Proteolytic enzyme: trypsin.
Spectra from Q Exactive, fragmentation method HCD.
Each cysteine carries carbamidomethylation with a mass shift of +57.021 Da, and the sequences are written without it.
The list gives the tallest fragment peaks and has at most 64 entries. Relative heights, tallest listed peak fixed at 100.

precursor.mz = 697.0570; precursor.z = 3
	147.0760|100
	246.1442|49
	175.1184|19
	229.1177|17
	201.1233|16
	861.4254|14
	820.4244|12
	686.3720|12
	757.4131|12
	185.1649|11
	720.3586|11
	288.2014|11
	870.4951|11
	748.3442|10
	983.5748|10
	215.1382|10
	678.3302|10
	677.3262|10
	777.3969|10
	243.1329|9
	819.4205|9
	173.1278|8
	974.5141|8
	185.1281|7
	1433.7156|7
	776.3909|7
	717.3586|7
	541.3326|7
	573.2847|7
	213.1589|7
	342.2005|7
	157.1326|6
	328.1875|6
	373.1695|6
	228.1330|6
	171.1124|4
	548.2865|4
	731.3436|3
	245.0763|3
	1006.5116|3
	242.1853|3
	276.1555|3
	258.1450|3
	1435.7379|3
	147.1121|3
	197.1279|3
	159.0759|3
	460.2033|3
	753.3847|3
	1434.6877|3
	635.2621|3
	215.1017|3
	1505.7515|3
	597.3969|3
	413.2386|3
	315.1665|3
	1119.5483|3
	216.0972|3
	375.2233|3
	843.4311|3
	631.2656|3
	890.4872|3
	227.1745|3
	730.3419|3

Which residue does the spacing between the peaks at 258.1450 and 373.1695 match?
Measured gap 115.0245 versus residue mass 115.0269: a match to aspartate (D).

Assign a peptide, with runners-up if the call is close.
1. LGSDEFVLLSEKDILAIVQ 0.90

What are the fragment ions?
147.0760 y1 | 157.1326 int. LA-CO | 171.1124 b2 | 173.1278 int. LS-CO | 185.1281 int. LA | 185.1649 int. VL-CO | 201.1233 int. LS | 213.1589 int. VL | 227.1745 int. LL | 228.1330 y2-H2O | 229.1177 y2-NH3 | 245.0763 int. DE | 246.1442 y2 | 258.1450 b3 | 342.2005 y3-NH3 | 373.1695 b4 | 413.2386 y4-NH3 | 460.2033 int. SEKD | 631.2656 b6-H2O | 717.3586 b13^2+ | 720.3586 a7 | 730.3419 b7-H2O | 748.3442 b7 | 843.4311 b8-H2O | 861.4254 b8 | 974.5141 b9 | 1433.7156 b13

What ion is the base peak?
The peak at m/z 147.0760 is y1: the last residue (Q), charge 1+.

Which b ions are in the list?
b2, b3, b4, b7, b8, b9 and b13.

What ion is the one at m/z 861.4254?
m/z 861.4254 represents b8, namely the first 8 residues (LGSDEFVL), charge 1+.

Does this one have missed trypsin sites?
The sequence shows 1: after K12.